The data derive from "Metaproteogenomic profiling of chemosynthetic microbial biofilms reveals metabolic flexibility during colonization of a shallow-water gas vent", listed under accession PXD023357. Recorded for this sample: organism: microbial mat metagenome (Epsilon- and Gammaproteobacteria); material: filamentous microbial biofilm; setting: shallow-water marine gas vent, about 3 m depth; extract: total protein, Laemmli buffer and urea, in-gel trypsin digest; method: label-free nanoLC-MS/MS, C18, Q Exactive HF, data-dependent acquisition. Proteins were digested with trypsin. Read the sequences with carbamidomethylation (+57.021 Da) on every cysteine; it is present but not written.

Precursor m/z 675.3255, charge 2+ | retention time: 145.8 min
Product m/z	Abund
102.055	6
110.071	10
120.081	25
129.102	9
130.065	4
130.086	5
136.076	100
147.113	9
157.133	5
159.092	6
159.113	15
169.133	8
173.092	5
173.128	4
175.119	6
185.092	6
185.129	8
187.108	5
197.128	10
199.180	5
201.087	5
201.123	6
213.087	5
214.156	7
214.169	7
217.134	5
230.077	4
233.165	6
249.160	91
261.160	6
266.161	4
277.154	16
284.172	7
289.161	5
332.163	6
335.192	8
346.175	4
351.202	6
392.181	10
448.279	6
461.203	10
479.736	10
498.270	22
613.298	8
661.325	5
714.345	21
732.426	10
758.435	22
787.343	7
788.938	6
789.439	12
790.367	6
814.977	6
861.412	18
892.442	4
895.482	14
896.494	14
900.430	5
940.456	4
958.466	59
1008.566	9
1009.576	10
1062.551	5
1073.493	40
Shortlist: {"YIN(deam)PFTDFGFK": "99%"}
Modified residues: deamidation on N3; Chemical formula: C67H88N12O18; Precursor mass error: +1.8 ppm; Intensity explained: 60%; Backbone bonds with an ion: 8 of 10; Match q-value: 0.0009; Precursor neutral mass: 1348.636 Da
Fragment annotation: Imm-F at 120.081, y1-H2O at 129.102, y1-NH3 at 130.086, Imm-Y at 136.076, y1 at 147.113, int. N(deam)P-CO at 185.092, int. N(deam)P at 213.087, a2 at 249.160, b2 at 277.154, int. PFT at 346.175, y3 at 351.202, b3 at 392.181, int. N(deam)PFT at 461.203, y8++ at 479.736, y4 at 498.270, y5 at 613.298, y6 at 714.345, y7 at 861.412, y8-H2O at 940.456, y8 at 958.466, y9 at 1073.493